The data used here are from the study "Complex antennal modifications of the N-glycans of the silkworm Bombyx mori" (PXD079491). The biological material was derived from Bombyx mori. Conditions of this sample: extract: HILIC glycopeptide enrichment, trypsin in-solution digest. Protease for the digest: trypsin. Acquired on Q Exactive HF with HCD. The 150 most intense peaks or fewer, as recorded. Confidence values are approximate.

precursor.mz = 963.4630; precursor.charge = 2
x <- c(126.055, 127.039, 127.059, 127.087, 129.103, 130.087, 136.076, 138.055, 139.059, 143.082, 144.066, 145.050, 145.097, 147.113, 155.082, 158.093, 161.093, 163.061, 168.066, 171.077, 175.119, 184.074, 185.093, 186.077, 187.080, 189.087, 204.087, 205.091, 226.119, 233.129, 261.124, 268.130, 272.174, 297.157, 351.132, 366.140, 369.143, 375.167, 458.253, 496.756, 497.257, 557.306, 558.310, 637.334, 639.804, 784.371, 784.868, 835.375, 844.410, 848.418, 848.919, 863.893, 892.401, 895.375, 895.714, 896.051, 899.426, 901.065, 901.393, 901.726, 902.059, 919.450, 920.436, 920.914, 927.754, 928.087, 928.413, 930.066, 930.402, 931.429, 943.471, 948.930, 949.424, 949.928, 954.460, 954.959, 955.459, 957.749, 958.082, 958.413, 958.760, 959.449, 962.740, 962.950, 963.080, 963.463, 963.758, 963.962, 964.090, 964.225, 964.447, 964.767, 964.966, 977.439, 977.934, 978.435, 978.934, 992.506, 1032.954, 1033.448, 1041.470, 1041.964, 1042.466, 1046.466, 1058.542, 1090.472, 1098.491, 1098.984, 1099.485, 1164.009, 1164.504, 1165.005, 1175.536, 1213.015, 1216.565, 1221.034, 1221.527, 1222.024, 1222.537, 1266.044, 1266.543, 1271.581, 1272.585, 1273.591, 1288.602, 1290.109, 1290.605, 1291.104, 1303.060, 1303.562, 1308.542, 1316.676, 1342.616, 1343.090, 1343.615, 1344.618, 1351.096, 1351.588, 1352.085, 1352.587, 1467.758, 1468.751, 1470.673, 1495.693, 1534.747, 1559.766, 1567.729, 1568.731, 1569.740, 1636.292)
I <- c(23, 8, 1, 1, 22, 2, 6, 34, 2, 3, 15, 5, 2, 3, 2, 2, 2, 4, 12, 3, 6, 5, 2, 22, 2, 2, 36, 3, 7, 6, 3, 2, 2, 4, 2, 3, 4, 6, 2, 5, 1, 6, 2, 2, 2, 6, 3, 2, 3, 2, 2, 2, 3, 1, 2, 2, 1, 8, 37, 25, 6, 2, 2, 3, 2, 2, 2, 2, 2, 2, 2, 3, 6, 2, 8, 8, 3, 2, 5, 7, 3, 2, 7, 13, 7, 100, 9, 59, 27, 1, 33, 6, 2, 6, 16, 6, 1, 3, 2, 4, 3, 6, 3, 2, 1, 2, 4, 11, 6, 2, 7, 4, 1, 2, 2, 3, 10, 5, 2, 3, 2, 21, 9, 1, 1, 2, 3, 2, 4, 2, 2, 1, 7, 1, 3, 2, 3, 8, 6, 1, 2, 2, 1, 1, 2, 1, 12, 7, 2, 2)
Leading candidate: ETKPQAPQSDNNSAPWR
Conf.: very likely, 90%
Modified residues: none
Elemental formula: C81H124N26O29
Precursor mass error: +4.5 ppm
Intensity explained: 29%
Cleavages seen: 9 of 16
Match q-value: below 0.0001
Order not fixed by the main ion series: E1-T2, P7-Q8, S9-D10, N11-A14, P15-W16
Marked peaks: y1-17 at 158.093, y1 at 175.119, y3 at 458.253, b6-18 at 637.334, y14(2+) at 784.371, y14(2+)+i at 784.868, y7 at 844.410, y15(2+) at 848.418, y15(2+)+i at 848.919, parent-18(2+) at 954.460, parent-18(2+)+i at 954.959, parent-18(2+)+2i at 955.459, parent(2+) at 963.463, parent(2+)+i at 963.962, y9 at 1046.466, y11 at 1271.581, y11+i at 1272.585, y11+2i at 1273.591, y12 at 1342.616, y12+i at 1343.615, y12+2i at 1344.618, y13 at 1470.673, y14 at 1567.729, y14+i at 1568.731, y14+2i at 1569.740